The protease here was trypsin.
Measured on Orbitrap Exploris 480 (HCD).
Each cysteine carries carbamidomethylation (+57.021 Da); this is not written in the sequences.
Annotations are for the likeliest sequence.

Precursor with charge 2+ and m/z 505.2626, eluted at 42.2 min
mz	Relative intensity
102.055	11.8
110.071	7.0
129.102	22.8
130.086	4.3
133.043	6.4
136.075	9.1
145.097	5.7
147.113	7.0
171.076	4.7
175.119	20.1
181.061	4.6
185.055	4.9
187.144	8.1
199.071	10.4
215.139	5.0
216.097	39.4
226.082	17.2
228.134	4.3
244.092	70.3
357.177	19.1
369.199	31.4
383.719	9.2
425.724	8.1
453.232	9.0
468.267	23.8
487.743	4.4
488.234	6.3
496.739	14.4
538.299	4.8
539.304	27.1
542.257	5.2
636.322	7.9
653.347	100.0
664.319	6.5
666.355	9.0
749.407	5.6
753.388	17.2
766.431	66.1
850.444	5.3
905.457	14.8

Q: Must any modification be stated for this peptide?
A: The answer is no.

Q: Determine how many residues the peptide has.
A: A total of 9 residues.

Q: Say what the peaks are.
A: y1 (175.119), y3 (369.199), y4 (468.267), y5 (539.304), y6 (653.347), y7 (766.431), y7 2+ (383.719), b2 (244.092), b3 (357.177), b5 (542.257), y6-NH3 (636.322), y7-NH3 (749.407), b2-H2O (226.082), a2 (216.097), internal IN (228.134), Imm-E (102.055), Imm-H (110.071)

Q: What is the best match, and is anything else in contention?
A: NEINAVGHR
ID confidence: confident

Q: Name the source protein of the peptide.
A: Acetate kinase (ackA, A0A4Q5H830, Bacteroides intestinalis), residues 83 to 91 (shared; other genes: 1).

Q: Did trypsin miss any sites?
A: No missed cleavages.

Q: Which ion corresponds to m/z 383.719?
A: m/z: 383.719 | Ion: y7 2+ | Description: the last 7 residues (INAVGHR), charge 2+